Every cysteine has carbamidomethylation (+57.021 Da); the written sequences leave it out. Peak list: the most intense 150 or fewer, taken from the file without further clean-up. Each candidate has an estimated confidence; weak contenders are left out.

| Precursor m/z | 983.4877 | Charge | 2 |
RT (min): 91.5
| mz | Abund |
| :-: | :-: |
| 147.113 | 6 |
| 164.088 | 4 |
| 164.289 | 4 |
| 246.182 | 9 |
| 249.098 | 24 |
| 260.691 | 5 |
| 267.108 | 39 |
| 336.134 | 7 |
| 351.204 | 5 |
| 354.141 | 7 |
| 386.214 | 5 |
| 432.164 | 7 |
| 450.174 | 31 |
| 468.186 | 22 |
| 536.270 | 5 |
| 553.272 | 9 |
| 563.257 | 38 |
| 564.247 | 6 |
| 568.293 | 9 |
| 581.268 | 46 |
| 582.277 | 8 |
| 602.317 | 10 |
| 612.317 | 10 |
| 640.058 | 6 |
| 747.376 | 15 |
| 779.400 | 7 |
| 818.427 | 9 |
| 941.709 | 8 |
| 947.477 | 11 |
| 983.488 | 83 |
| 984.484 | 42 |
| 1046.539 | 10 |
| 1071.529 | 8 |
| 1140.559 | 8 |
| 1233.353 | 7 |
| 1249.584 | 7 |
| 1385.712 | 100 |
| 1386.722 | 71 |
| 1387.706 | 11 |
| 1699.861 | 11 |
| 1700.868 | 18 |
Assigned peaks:
ion	m/z
y13	1385.712
precursor++	983.488
y13 isotope	1386.722
b5	581.268
b2	267.108
b5-H2O	563.257
b4-H2O	450.174
b2-H2O	249.098
b4	468.186
y16 isotope	1700.868
y7	747.376
y9	947.477
y16	1699.861
y10	1046.539
a5	553.272
y2	246.182
internal PIEVE	568.293
y8	818.427
b5 isotope	582.277
b3	354.141
b3-H2O	336.134
y1	147.113
b5-NH3	564.247
Possible peptides:
1. EHSNLPIEVEAGTVEDVK	near certain, 99%
Modifications: none | Elemental formula: C84H136N22O32 | Theoretical neutral mass: 1964.9691 Da | Matched intensity: 79% | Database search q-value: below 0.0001 | Protein: Probable nicotinate-nucleotide pyrophosphorylase [carboxylating] (B9G79_05505, A0A1Z3N6E7) | Protein positions: 180-197 | Protein's organism: Bdellovibrio bacteriovorus | Observed mass: 1964.961 Da

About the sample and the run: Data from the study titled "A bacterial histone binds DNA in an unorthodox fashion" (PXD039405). The sample: organism: Bdellovibrio bacteriovorus; material: cells; extract: whole cell extract; method: Q Exactive, HCD, 120 min gradient. The digest was prepared with trypsin. Method used for fragmentation: HCD.